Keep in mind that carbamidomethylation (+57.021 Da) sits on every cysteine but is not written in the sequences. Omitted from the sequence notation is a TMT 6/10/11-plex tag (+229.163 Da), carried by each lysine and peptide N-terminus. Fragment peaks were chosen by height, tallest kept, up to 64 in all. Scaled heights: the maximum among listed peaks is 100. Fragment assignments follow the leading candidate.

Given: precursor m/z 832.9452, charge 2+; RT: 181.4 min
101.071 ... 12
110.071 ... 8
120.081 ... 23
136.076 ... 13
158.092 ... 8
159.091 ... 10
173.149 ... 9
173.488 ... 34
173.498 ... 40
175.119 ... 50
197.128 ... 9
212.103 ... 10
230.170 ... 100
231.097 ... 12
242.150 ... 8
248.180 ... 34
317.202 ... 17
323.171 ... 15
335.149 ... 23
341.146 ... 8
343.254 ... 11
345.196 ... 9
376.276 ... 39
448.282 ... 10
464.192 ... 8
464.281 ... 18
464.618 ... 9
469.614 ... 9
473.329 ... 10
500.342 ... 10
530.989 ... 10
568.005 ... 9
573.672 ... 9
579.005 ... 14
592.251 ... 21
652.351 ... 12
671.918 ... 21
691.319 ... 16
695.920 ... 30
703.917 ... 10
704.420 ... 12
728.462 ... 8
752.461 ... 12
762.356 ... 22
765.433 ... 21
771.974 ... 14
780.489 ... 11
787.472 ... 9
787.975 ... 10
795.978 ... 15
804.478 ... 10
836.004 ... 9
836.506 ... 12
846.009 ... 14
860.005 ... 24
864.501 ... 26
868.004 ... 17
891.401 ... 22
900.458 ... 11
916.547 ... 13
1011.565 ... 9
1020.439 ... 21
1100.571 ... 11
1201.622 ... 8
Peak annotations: 175.119 -> y1 +R; 900.458 -> y8; 1100.571 -> y10 +SL; 1201.622 -> y11 +T; 317.202 -> b1 +S; 652.351 -> b4 +FTS; 765.433 -> b5 +L; 864.501 -> b6 +V; 1011.565 -> b7 +F; 158.092 -> y1-NH3; 836.506 -> a6; 120.081 -> immonium F; 230.170 -> tag ion
Peptide: SFTSLVFPN[Ammonia-loss]GVER 70%; else none of these 30%

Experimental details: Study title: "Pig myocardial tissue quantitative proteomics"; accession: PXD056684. Sampled organism(s): Sus scrofa domesticus. Recorded for this sample: strain: Large White; material: myocardial tissue. Digestion was done with trypsin. Fragmentation: HCD; instrument: Orbitrap Fusion.